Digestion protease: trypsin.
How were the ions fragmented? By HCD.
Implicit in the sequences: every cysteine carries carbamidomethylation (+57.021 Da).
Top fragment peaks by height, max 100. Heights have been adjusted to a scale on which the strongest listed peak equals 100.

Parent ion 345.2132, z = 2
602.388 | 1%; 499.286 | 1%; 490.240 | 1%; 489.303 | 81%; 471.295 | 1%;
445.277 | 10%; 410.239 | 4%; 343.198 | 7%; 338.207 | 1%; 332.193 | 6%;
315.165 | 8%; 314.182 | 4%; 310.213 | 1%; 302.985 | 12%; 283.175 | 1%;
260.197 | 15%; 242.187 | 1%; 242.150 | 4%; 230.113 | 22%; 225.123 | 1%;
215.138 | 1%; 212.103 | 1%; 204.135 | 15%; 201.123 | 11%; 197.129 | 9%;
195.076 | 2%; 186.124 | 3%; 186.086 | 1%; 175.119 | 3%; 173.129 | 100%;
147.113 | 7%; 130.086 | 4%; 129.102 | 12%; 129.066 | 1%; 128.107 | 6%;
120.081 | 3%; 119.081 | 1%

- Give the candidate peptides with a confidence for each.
  SITQIK
ID confidence: good
Alternative assignments: none found

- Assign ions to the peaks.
  y1+ (147.113), y2+ (260.197), y4+ (489.303), y5+ (602.388), b2+ (201.123), y1-H2O+ (129.102), y1-NH3+ (130.086), y2-H2O+ (242.187), y4-H2O+ (471.295), a2+ (173.129), internal-IT-H2O (197.129), internal-TQ-H2O (212.103), internal-IT (215.138), internal-TQ (230.113), internal-QI (242.150), internal-ITQ (343.198)